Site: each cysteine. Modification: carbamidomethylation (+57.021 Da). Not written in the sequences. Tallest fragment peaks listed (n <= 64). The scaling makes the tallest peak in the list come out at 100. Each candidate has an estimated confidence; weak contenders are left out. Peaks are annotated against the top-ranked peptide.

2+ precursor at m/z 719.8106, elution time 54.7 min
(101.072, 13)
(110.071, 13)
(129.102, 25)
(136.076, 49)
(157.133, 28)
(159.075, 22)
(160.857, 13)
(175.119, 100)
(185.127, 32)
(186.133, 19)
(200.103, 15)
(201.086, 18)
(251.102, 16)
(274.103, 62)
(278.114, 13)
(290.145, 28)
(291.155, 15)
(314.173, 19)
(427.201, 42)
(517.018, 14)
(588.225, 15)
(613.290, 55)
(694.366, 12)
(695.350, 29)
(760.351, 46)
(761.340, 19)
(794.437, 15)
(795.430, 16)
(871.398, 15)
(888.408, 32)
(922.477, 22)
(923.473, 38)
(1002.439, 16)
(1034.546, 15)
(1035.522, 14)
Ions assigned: y1+ (175.119); y2+ (290.145); y3+ (427.201); y5+ (760.351); y6+ (888.408); y7+ (1002.439); b2+ (159.075); b3+ (274.103); internal YN (278.114); imm(Q) (101.072); imm(H) (110.071); imm(Y) (136.076)
Candidate: TGDYNQFWHDR
Reliability: 99%
Mods: none
Chemical formula: C64H83N19O20
Monoisotopic mass: 1437.6062 Da
Precursor mass error: +0.3 ppm
Matched intensity: 48%
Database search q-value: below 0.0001
Residues the ladder does not order: T1-G2, F7-W8

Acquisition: The study's record names Streptococcus pneumoniae TIGR4 and Streptococcus pneumoniae D39. Sample details: strain: TIGR4; genotype: wild type; material: cell lysate; extract: size-exclusion fractions 4-5, >10 kDa, SDS-PAGE band. Cleavage enzyme: trypsin. Instrument of acquisition: Q Exactive HF.